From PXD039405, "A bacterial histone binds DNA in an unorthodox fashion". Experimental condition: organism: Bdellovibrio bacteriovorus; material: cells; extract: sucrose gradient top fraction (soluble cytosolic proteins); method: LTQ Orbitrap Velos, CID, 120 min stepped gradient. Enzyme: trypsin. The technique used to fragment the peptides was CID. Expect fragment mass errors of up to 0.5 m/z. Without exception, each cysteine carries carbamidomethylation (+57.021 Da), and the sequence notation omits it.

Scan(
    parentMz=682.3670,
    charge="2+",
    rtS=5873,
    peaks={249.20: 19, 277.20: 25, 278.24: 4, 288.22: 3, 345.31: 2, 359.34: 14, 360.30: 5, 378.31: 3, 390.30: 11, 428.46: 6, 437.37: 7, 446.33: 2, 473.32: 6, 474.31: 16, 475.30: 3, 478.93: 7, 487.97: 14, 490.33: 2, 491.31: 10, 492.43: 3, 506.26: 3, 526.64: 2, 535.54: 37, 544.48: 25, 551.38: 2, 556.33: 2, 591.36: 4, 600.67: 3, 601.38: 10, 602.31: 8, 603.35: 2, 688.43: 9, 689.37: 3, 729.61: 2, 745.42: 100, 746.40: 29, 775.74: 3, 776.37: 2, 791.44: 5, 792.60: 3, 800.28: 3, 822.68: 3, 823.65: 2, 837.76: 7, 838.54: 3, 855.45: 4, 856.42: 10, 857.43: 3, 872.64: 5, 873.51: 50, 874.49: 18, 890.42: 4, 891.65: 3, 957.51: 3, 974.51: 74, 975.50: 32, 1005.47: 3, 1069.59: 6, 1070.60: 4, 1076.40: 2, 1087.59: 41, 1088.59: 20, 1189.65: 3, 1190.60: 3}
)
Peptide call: IYLTQGDVDAIR (prob. 99%)
Formula: C60H98N16O20; Monoisotopic mass: 1362.7143 Da; Mass error: +3.7 ppm; Backbone bonds with an ion: 10 of 11; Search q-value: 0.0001; Protein match: Tail-specific protease (B9G79_13740, A0A1Z3NAS6); Position in protein: 74-85; Neutral mass: 1362.719 Da; Order taken from the database: I1-Y2
Annotated peaks: a2+ at 249.20 | b2+ at 277.20 | y2+ at 288.22 | y3+ at 359.34 | y3+ M+1 at 360.30 | b3+ at 390.30 | y8++ at 437.37 | b4-H2O+ at 473.32 | y4+ at 474.31 | y4+ M+1 at 475.30 | y9++ at 487.97 | b4+ at 491.31 | b4+ M+1 at 492.43 | y10-H2O++ at 535.54 | y10++ at 544.48 | y5-NH3+ at 556.33 | a5+ at 591.36 | b5-H2O+ at 601.38 | y6+ at 688.43 | y6+ M+1 at 689.37 | y7+ at 745.42 | y7+ M+1 at 746.40 | b7+ at 791.44 | b7+ M+1 at 792.60 | y8-H2O+ at 855.45 | y8-NH3+ at 856.42 | y8-NH3+ M+1 at 857.43 | b8-H2O+ at 872.64 | y8+ at 873.51 | y8+ M+1 at 874.49 | b8+ at 890.42 | y9-NH3+ at 957.51 | y9+ at 974.51 | y9+ M+1 at 975.50 | b9+ at 1005.47 | y10-H2O+ at 1069.59 | y10+ at 1087.59 | y10+ M+1 at 1088.59 | b11+ at 1189.65 | b11+ M+1 at 1190.60